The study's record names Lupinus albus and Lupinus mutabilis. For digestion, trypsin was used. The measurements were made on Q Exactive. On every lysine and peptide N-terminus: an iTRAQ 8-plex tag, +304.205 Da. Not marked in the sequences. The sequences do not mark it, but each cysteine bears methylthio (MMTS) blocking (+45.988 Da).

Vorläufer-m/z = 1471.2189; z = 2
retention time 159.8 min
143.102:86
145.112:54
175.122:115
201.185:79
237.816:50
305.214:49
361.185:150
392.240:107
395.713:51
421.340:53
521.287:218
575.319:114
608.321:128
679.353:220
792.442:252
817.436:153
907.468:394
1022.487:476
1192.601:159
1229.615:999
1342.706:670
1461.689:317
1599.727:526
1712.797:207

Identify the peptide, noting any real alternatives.
SESALDDVAEYDIPWEEITLGER, 0.99

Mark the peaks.
y1 (175.122) | y3 (361.185) | y5 (575.319) | y7 (817.436) | y10 (1229.615) | y11 (1342.706) | b1 (392.240) | b2 (521.287) | b3 (608.321) | b4 (679.353) | b5 (792.442) | b6 (907.468) | b7 (1022.487) | b9 (1192.601) | b12 (1599.727) | b13 (1712.797) | cleaved tag (305.214)

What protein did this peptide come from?
non-specific serine/threonine protein kinase (Lalb_Chr05g0221791, A0A6A4QIU6, Lupinus albus), residues 679 to 701 (not unique: other genes encoding it, 1).

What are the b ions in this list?
b1, b2, b3, b4, b5, b6, b7, b9, b12 and b13.

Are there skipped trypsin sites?
No missed sites.

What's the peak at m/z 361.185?
m/z 361.185 is y3: the last 3 residues (GER), charge 1+.